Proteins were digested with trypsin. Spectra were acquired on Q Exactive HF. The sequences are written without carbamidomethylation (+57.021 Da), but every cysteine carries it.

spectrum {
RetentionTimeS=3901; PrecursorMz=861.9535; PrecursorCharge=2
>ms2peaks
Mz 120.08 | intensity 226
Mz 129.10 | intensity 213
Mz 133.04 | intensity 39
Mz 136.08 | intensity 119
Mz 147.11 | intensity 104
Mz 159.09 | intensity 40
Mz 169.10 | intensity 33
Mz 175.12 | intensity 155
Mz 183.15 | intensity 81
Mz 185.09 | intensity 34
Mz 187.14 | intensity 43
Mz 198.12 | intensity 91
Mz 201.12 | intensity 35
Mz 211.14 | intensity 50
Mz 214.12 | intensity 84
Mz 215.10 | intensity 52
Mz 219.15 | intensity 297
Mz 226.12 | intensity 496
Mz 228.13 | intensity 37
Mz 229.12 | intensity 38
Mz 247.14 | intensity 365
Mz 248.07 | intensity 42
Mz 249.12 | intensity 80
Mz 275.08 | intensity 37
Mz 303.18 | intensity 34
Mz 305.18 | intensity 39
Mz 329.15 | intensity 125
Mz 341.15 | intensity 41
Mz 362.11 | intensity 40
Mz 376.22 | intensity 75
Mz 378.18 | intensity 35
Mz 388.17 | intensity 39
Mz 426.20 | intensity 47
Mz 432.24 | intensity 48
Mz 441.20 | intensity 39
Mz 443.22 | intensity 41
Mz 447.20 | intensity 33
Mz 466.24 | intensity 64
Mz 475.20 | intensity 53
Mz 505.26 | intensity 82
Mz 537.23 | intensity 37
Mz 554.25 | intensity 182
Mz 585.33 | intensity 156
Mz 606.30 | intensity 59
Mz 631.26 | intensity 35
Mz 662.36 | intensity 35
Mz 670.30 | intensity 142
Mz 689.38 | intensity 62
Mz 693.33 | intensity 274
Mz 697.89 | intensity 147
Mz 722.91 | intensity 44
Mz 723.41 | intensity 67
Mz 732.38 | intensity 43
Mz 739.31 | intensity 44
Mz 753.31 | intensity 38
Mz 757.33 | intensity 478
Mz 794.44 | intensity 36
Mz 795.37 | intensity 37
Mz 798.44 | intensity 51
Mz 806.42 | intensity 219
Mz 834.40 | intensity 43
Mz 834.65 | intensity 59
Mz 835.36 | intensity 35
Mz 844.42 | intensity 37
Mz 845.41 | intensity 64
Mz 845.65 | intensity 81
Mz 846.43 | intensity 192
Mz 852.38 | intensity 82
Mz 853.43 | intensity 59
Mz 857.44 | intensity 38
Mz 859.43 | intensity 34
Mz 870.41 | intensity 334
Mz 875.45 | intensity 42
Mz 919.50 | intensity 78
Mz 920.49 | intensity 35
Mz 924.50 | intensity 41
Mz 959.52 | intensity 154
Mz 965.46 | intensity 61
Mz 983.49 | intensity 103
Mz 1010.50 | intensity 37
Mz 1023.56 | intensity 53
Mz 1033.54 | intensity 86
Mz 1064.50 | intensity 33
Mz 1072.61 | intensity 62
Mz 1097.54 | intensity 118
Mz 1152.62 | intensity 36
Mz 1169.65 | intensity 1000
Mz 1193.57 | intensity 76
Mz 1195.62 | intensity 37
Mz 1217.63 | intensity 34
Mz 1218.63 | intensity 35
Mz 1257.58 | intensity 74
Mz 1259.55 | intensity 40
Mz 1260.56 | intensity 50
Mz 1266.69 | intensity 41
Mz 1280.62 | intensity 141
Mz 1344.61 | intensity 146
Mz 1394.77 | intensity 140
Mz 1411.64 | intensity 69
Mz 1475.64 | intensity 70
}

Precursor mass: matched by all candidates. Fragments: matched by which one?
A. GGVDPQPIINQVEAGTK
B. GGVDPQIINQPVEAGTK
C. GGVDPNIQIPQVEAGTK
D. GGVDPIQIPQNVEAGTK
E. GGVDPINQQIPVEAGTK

A (GGVDPQPIINQVEAGTK). Matches (b and y ions) = 17 for A, 13 for B, 11 for C, 11 for D and 10 for E.

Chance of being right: 99%
Fragment assignments: 129.10 y1-H2O | 147.11 y1 | 214.12 b3 | 305.18 y3 | 329.15 b4 | 341.15 internal-DPQ | 376.22 y4 | 426.20 b5 | 505.26 y5 | 537.23 b6-NH3 | 554.25 b6 | 585.33 y11 2+ | 689.38 y13-NH3 2+ | 697.89 y13 2+ | 732.38 y7 | 846.43 y8 | 853.43 precursor-NH3 2+ | 959.52 y9 | 1072.61 y10 | 1152.62 y11-NH3 | 1169.65 y11 | 1218.63 b12 | 1394.77 y13
Probably mixed in: VFMSCNLISGM(ox)YQR (2+), giving 175.12 y1 | 247.14 b2 | 303.18 y2 | 378.18 b3 | 466.24 y3 | 670.30 y5 | 757.33 y6 | 870.41 y7 | 965.46 b8 | 983.49 y8 | 1097.54 y9 | 1257.58 y10 | 1344.61 y11 | 1475.64 y12